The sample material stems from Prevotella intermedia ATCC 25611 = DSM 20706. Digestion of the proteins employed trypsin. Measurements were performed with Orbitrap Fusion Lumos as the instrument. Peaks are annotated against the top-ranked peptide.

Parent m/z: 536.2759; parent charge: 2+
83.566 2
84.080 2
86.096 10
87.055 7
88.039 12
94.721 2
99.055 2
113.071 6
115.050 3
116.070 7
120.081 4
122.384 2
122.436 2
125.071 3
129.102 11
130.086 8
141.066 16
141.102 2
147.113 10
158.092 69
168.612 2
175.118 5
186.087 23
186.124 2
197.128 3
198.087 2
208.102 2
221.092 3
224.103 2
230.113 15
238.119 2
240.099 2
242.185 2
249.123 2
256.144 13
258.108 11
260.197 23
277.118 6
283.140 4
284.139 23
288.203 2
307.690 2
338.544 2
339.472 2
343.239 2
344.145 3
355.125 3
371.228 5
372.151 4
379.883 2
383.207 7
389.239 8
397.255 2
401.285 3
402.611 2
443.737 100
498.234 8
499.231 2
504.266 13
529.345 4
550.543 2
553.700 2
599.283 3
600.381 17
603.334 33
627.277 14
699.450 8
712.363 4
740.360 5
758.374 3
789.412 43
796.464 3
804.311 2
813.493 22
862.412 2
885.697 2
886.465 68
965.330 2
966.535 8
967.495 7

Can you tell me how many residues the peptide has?
Its length is 9 residues.

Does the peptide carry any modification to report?
No.

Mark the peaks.
147.11 → y1 +K
260.20 → y2 +L
389.24 → y3 +E
504.27 → y4 +D
603.33 → y5 +V
789.41 → y6 +W
886.47 → y7 +P
443.74 → y7++
186.09 → b2 +NA
283.14 → b3 +P
129.10 → y1-H2O
130.09 → y1-NH3
242.19 → y2-H2O
371.23 → y3-H2O
87.06 → a1
158.09 → a2
256.14 → internal PW-CO
284.14 → internal PW
344.15 → internal VDE
383.21 → internal PWV
498.23 → internal PWVD
627.28 → internal PWVDE
740.36 → internal PWVDEL
84.08 → imm(K-NH3)
86.10 → imm(L/I)
88.04 → imm(D)

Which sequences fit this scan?
NAPWVDELK, secure

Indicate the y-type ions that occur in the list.
y1, y2, y3, y4, y5, y6 and y7.

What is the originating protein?
TonB-dependent receptor plug domain protein/RagA protein (PIOMA14_I_1589, A0A0S3UKS1), residues 686 to 694; number of other genes with the same peptide: 11.